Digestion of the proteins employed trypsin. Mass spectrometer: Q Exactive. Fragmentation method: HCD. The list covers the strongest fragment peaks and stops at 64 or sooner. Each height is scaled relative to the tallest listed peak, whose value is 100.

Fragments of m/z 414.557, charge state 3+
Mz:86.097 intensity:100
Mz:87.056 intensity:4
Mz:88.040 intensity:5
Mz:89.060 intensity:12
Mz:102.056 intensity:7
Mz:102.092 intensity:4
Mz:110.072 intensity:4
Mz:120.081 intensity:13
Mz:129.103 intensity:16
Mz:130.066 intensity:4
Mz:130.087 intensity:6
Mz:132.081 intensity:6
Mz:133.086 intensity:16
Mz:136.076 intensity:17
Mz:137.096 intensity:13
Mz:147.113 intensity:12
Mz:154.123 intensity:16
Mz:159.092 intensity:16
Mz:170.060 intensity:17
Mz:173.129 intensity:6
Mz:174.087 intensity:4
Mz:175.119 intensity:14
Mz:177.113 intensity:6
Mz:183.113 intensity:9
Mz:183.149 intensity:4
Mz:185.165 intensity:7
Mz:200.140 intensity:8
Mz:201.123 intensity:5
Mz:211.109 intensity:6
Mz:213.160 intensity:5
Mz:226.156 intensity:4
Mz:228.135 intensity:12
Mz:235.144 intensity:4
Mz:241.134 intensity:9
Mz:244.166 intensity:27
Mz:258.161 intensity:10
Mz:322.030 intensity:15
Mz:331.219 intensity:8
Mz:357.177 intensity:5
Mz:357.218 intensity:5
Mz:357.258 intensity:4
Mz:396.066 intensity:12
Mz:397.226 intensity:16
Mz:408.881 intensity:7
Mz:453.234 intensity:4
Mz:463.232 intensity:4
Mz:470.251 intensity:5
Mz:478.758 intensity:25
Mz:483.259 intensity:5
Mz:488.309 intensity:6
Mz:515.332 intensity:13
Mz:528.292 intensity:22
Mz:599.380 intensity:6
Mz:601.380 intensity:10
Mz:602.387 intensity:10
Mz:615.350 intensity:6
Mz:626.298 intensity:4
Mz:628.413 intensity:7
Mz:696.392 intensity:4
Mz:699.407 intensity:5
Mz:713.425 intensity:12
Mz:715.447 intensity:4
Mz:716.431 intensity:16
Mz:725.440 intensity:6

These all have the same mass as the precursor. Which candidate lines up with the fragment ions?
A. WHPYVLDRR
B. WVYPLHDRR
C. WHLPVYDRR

B
Matches among the b and y ions: 3 for A, 6 for B and 3 for C.

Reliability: 0.99
Annotated peaks: 86.097 is L/I immonium | 88.040 is D immonium | 110.072 is H immonium | 136.076 is Y immonium | 159.092 is W immonium | 175.119 is y1 | 258.161 is a2 | 331.219 is y2 | 397.226 is y6^2+ | 408.881 is prec-17^3+ | 463.232 is PLHD internal | 478.758 is y7^2+ | 528.292 is y8^2+ | 696.392 is y5